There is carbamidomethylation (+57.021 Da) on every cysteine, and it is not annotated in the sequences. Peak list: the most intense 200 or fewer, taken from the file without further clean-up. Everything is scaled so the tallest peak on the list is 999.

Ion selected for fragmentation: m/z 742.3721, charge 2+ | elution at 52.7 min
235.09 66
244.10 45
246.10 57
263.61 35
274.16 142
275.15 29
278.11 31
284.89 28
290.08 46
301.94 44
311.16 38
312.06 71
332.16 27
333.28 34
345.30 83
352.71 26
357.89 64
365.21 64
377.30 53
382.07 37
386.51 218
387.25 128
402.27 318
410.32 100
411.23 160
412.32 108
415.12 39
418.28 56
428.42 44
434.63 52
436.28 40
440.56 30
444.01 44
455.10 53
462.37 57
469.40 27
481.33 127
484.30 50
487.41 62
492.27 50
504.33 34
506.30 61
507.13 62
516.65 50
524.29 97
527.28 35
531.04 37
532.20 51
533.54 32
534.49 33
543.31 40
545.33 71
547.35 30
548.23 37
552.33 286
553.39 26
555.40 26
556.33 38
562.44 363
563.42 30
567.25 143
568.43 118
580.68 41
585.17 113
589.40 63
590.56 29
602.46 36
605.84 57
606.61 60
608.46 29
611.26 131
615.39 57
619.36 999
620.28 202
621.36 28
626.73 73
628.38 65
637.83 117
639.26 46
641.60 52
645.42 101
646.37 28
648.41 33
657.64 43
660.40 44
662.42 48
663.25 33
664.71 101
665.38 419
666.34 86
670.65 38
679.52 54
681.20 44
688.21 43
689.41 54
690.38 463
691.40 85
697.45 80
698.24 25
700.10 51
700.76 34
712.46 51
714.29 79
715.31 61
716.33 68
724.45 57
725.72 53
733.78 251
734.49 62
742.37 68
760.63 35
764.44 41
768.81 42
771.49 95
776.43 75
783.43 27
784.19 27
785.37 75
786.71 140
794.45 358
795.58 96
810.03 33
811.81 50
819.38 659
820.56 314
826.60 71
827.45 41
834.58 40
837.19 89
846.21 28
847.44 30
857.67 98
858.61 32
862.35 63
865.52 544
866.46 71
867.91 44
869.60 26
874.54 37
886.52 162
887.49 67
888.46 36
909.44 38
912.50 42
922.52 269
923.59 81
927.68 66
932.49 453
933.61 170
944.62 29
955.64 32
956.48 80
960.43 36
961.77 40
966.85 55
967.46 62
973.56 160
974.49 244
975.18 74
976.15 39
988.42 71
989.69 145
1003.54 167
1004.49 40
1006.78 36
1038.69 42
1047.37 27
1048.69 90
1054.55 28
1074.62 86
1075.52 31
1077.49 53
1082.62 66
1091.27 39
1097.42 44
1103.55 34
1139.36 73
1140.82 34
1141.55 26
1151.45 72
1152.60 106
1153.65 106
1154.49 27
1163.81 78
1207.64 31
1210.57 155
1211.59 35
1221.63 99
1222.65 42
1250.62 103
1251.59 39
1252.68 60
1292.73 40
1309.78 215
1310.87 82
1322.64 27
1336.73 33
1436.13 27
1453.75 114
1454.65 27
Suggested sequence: YVFAAIEAGCGAVR (99%)
Chemical formula: C66H102N18O19S | Precursor mass error: +0.5 ppm | Explained intensity: 47% | Cleavages seen: 12 of 13 | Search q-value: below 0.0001 | Species: Cutibacterium granulosum
Peaks accounted for:
y2	274.16
y3	345.30
y4	402.27
b3 or y8++	410.32
b4	481.33
a5	524.29
y5-NH3	545.33
b5	552.33
b5 isotope	553.39
y5	562.44
y5 isotope	563.42
y12++	611.26
y6	619.36
y6 isotope	620.28
b6	665.38
b6 isotope	666.34
y7	690.38
y7 isotope	691.40
b7-H2O	776.43
b7	794.45
b7 isotope	795.58
y8	819.38
y8 isotope	820.56
b8-H2O	847.44
b8	865.52
b8 isotope	866.46
b9	922.52
b9 isotope	923.59
y9	932.49
y9 isotope	933.61
y10	1003.54
y10 isotope	1004.49
y11	1074.62
y11 isotope	1075.52
b10	1082.62
b12	1210.57
b12 isotope	1211.59
y12	1221.63
y12 isotope	1222.65
b13	1309.78
b13 isotope	1310.87

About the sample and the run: Species: Cutibacterium granulosum DSM 20700. Protease: trypsin. Fragmentation: CID; instrument: Orbitrap Fusion Lumos. Expect fragment mass errors of up to 0.5 m/z.